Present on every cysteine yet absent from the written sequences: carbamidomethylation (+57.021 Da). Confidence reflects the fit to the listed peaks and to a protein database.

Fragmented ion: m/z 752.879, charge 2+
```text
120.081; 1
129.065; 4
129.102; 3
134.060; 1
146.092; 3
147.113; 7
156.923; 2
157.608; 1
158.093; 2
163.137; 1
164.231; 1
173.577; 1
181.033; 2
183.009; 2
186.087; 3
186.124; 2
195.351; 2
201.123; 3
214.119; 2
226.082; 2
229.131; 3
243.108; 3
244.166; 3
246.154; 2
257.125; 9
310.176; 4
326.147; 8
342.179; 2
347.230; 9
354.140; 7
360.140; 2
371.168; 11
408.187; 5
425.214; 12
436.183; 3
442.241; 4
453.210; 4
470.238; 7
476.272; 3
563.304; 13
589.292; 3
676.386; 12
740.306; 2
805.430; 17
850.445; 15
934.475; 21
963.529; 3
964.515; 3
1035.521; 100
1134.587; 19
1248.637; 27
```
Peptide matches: {"AGQNVTEELSESIK": "almost certain"}
Backbone bonds with an ion: 11 of 13; Precursor neutral mass: 1503.743 Da
Ions assigned: 129.07 -> b2, 129.10 -> y1-H2O, 147.11 -> y1, 158.09 -> int(GQ-CO), 186.09 -> int(GQ), 186.12 -> int(NV-CO), 201.12 -> int(VT), 214.12 -> int(NV), 229.13 -> a3, 243.11 -> int(QN), 257.13 -> b3, 342.18 -> int(QNV), 347.23 -> y3, 354.14 -> b4-NH3, 360.14 -> int(TEE), 371.17 -> b4, 442.24 -> a5, 453.21 -> b5-NH3, 470.24 -> b5, 476.27 -> y4, 563.30 -> y5, 676.39 -> y6, 805.43 -> y7, 934.48 -> y8, 1035.52 -> y9, 1134.59 -> y10, 1248.64 -> y11

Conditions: The study's record names Spodoptera frugiperda and Trichoplusia ni. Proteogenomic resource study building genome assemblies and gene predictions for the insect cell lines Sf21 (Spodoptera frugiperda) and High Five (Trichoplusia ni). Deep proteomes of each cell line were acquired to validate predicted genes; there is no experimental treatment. Sample conditions: strain: High Five; material: cells; extract: tryptic peptides, high pH reversed-phase prefractionated; method: MaxQuant Andromeda peak list, HCD FTMS. Proteins were digested with trypsin. Processing: isotope clusters collapsed and converted to charge 1; other peaks left as measured.